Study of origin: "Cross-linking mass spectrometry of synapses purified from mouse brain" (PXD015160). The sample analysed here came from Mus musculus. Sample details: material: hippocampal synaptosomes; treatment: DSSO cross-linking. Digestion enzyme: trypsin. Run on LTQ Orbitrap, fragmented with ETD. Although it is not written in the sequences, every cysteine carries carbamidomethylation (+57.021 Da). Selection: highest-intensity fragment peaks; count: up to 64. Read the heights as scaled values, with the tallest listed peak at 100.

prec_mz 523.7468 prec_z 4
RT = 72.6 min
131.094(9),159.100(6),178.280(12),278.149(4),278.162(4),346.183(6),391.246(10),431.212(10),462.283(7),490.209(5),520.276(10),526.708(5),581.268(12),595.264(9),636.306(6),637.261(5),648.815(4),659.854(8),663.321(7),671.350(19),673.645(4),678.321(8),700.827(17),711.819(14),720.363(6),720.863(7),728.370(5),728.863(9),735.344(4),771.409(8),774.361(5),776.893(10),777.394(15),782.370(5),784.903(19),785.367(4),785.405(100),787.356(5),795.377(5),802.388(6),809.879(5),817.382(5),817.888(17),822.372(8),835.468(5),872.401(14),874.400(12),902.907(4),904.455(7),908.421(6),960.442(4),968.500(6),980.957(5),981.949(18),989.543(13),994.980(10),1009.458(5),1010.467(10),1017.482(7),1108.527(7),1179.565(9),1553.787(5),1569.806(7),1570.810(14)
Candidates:
1. GDREAFEETHLTSLDPM[+15.9949]K: almost certain
Modifications: oxidation on M17
Elemental formula: C88H138N24O33S
Precursor error: +0.1 ppm
Matched intensity: 20%
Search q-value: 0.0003
From protein: Pyridoxine-5'-phosphate oxidase (Pnpo, Q91XF0)
Organism: Mus musculus
Explained peaks: 131.09 [z(1)]; 346.18 [c(3)]; 490.21 [z(4)]; 595.26 [c(10)^2]; 636.31 [z(11)^2]; 673.65 [z(17)^3]; 700.83 [z(12)^2]; 774.36 [z(13)^2]; 802.39 [c(14)^2]; 809.88 [z(14)^2]; 822.37 [c(7)]; 874.40 [z(15)^2]; 904.46 [z(8)]; 908.42 [c(16)^2]; 981.95 [c(17)^2]